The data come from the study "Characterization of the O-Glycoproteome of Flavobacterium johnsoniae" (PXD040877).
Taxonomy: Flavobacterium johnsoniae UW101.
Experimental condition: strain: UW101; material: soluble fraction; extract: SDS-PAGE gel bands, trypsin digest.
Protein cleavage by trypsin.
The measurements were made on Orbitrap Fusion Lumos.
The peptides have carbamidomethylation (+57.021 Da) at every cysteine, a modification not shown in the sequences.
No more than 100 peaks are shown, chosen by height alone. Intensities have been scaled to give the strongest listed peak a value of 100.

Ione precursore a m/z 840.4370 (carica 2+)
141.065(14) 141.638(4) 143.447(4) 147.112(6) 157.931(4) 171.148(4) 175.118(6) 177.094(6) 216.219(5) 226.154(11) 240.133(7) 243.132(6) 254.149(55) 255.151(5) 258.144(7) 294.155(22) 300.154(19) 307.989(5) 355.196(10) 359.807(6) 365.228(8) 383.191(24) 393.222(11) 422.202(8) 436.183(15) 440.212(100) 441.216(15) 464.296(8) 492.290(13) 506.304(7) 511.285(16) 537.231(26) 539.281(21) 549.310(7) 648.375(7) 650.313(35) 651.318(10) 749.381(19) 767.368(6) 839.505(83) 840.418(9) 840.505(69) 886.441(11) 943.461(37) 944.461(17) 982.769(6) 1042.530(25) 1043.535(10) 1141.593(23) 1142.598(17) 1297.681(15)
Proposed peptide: [+26.0157]-GGLEGVVVGHVLTCEK
Probability correct: 90%
PTMs: an acetaldehyde adduct on the N-terminus | Cleavages seen: 13 of 15 | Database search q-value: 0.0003 | Order not fixed by the main ion series: G1-G2, C14-E15
Peaks accounted for: 141.065 (b2), 147.112 (y1), 226.154 (a3), 243.132 (internal-LE), 254.149 (b3), 255.151 (b3 M+1), 258.144 (y2-H2O), 294.155 (internal-VGH), 300.154 (internal-GLE), 355.196 (a4), 383.191 (b4), 393.222 (internal-VVGH), 422.202 (b5-H2O), 436.183 (y3), 440.212 (b5), 441.216 (b5 M+1), 511.285 (a6), 537.231 (y4), 539.281 (b6), 650.313 (y5), 651.318 (y5 M+1), 749.381 (y6), 886.441 (y7), 943.461 (y8), 944.461 (y8 M+1), 1042.530 (y9), 1043.535 (y9 M+1), 1141.593 (y10), 1142.598 (y10 M+1), 1297.681 (y12)